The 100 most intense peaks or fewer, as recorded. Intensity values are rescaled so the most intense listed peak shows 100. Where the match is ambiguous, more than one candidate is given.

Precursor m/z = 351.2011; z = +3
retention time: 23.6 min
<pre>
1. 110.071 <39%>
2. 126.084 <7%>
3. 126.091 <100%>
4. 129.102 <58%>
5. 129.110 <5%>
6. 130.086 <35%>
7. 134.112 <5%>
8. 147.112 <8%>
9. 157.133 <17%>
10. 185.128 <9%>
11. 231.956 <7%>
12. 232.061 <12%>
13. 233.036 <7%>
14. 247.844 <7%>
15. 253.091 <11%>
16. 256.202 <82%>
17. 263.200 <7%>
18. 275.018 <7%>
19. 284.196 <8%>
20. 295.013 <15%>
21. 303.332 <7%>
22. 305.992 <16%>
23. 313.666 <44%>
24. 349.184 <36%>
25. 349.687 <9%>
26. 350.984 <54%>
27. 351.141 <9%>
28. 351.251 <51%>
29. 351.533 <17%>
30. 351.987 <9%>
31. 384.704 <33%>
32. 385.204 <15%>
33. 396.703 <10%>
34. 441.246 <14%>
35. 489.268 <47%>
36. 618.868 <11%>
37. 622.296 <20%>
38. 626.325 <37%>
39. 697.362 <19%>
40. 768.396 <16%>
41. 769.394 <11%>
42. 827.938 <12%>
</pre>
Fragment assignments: [(147.112, "y1 +K"), (489.268, "y4 +DNL"), (626.325, "y5 +H"), (313.666, "y5²⁺"), (697.362, "y6 +A"), (349.184, "y6²⁺"), (768.396, "y7 +A"), (384.704, "y7²⁺"), (441.246, "y8²⁺ +L"), (284.196, "b2 +(ac)-KL"), (396.703, "b7²⁺"), (129.102, "y1-H2O"), (130.086, "y1-NH3"), (256.202, "a2"), (157.133, "internal-LA-CO"), (185.128, "internal-LA"), (253.091, "internal-HD"), (110.071, "imm(H)"), (349.687, "y6²⁺+i"), (385.204, "y7²⁺+i"), (769.394, "y7+i")]
Best hit: (ac)-KLAAHDNLK - good
Calculated monoisotopic mass: 1050.5822 Da; Precursor mass error: -0.7 ppm; Explained intensity: 59%; Source protein: Fatty acid-binding protein, intestinal (FABP2, P12104); Species: Homo sapiens; Neutral mass: 1050.581 Da

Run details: Taxonomy: Homo sapiens. Enzyme used for proteolysis: trypsin. Fragmentation: HCD.